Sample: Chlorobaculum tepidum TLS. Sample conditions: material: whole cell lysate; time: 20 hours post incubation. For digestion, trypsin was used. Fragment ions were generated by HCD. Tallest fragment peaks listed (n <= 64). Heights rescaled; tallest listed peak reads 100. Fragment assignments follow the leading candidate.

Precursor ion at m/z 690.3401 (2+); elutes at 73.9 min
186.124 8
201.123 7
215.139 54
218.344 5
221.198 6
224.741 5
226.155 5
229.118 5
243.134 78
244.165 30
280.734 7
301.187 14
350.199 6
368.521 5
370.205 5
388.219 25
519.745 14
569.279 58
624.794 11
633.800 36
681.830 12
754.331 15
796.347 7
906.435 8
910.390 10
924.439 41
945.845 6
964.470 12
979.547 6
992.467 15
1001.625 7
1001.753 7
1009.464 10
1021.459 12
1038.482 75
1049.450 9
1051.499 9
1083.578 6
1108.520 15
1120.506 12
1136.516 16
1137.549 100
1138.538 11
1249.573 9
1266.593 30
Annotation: y2 (244.165), y3 (301.187), y4 (388.219), y7 (754.331), y9 (924.439), y10 (1038.482), y10++ (519.745), y11 (1137.549), y11++ (569.279), y12 (1266.593), y12++ (633.800), b2 (243.134), b9 (992.467), b11 (1136.516), y2-H2O (226.155), y4-H2O (370.205), y9-H2O (906.435), y10-NH3 (1021.459), y12-NH3 (1249.573), y12-H2O++ (624.794), a2 (215.139), a9 (964.470), a11 (1108.520), parent-NH3++ (681.830), EV-CO internal (201.123), EV internal (229.118)
Candidate sequences:
1) IEVNGLNTESGPK and a sodium ion in place of a proton (+21.982 Da), position not fixed by the fragments [90%]
Protein: Bacteriochlorophyll a protein (fmoA, Q46393)